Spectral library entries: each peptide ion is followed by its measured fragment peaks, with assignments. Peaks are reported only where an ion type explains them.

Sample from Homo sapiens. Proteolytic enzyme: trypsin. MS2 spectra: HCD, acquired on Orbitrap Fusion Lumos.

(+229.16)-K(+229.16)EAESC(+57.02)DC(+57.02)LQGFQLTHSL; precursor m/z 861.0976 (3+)
110.07(90%) (imm(H)),
120.08(29%) (imm(F)),
201.12(15%) (y2-H2O),
225.10(25%) (internal HS),
230.17(34%) (intact tag),
239.11(27%) (internal TH),
333.16(16%) (internal QGF),
338.18(27%) (y3-H2O),
356.19(41%) (y3),
358.74(16%) (b2 2+),
439.23(12%) (y4-H2O),
457.24(17%) (y4),
458.78(22%) (b4 2+),
502.30(11%) (b5 2+),
582.30(10%) (b6 2+),
639.82(99%) (b7 2+),
719.84(100%) (b8 2+),
776.38(51%) (b9 2+),
840.41(60%) (b10 2+),
855.42(17%) (precursor-NH3 3+),
868.92(53%) (b11 2+),
869.42(75%) (b11 2+ iso1),
916.54(13%) (b4),
942.45(17%) (b12 2+),
942.96(37%) (b12 2+ iso1),
1003.58(8%) (b5),
1006.49(27%) (b13 2+),
1006.98(39%) (b13 2+ iso1),
1105.04(11%) (b15-NH3 2+),
1278.64(21%) (b7)
Conf.: secure

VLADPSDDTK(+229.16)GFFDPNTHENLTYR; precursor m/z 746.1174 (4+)
110.07(6%) (imm(H)),
120.08(9%) (imm(F)),
157.10(6%) (internal PS-CO),
157.13(6%) (internal LA-CO),
175.12(12%) (y1),
185.09(9%) (internal PS),
185.13(5%) (internal LA),
185.17(100%) (a2),
212.10(11%) (internal PN),
213.16(43%) (b2),
230.17(15%) (intact tag),
284.20(7%) (b3),
300.12(8%) (internal DPS),
300.16(13%) (internal LAD),
313.15(6%) (internal PNT),
399.22(6%) (b4),
415.15(11%) (internal DPSD),
439.23(9%) (y3),
466.73(16%) (y7 2+),
508.25(8%) (y8-H2O 2+),
517.26(13%) (y8 2+),
552.32(6%) (y4),
574.28(5%) (y9 2+),
613.80(11%) (y10-H2O 2+),
614.30(25%) (y10-NH3 2+),
622.81(84%) (y10 2+),
666.36(26%) (y5),
689.37(7%) (internal DDTK(+229.16)),
795.40(43%) (y6),
861.75(19%) (y20 3+),
873.45(6%) (internal PSDDTK(+229.16)),
932.46(43%) (y7),
1033.50(23%) (y8),
1085.05(6%) (y16 2+),
1147.55(11%) (y9),
1227.58(10%) (y10-NH3),
1243.59(11%) (y19 2+),
1244.60(66%) (y10),
1359.63(6%) (y11)
Conf.: secure

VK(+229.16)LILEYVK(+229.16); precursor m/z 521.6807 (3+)
136.08(22%) (imm(Y)),
199.18(17%) (internal LI-CO),
215.14(12%) (internal LE-CO),
227.18(7%) (internal LI),
230.17(47%) (intact tag),
243.13(14%) (internal LE),
285.71(4%) (b3 2+),
376.28(91%) (y1),
457.33(59%) (b2),
471.35(8%) (internal K(+229.16)L),
475.34(67%) (y2),
542.42(8%) (a3),
570.42(100%) (b3),
584.43(11%) (internal K(+229.16)LI),
620.40(3%) (y3-H2O),
638.41(64%) (y3),
655.51(11%) (a4),
683.50(36%) (b4),
697.52(4%) (internal K(+229.16)LIL),
749.44(13%) (y4-H2O),
767.45(47%) (y4),
796.59(8%) (b5),
880.53(45%) (y5),
925.62(10%) (b6)
Conf.: secure